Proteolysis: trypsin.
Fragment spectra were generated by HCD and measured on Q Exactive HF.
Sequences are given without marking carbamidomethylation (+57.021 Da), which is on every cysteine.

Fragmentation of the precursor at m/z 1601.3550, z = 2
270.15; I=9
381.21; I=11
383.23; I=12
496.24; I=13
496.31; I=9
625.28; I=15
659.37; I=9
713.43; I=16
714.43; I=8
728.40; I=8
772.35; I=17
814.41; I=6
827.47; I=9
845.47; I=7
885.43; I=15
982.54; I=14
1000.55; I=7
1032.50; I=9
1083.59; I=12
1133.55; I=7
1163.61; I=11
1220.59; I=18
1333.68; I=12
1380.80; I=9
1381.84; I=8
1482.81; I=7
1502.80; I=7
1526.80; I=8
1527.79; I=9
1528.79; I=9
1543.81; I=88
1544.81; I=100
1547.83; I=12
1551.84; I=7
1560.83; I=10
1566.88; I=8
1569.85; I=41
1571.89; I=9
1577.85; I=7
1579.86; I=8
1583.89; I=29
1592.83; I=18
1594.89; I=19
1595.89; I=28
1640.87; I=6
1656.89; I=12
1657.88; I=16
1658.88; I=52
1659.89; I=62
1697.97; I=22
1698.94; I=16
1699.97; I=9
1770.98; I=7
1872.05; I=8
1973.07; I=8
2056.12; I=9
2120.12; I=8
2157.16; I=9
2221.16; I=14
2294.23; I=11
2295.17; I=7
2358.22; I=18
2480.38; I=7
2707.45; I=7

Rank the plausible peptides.
1) TPAIIYSVHTM[Oxidation]TTLIPILSTFLFEDFSK: very strong

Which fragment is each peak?
- y3, 381.21
- y4, 496.24
- y5, 625.28
- y6, 772.35
- y7, 885.43
- y8, 1032.50
- y9, 1133.55
- y10, 1220.59
- y11, 1333.68
- y13, 1543.81
- y14, 1656.89
- b3, 270.15
- b4, 383.23
- b5, 496.31
- b6, 659.37
- b8, 845.47
- b9, 982.54
- b10, 1083.59
- b15, 1658.88
- y13-17, 1526.80
- b7-18, 728.40
- b8-18, 827.47
- b14-18, 1527.79
- b15-64, 1594.89
- b15-18, 1640.87
- precursor-17(2+), 1592.83
- b14-18 isotope, 1528.79
- y13 isotope, 1544.81
- b15-64 isotope, 1595.89
- b15 isotope, 1659.89

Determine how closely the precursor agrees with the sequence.
By calculation the m/z is 1601.3432, which means an error of +7.3 ppm.

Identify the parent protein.
Sigma intracellular receptor 2 (TMEM97, Q5BJF2), residues 98 to 125.

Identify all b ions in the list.
b3, b4, b5, b6, b8, b9, b10 and b15.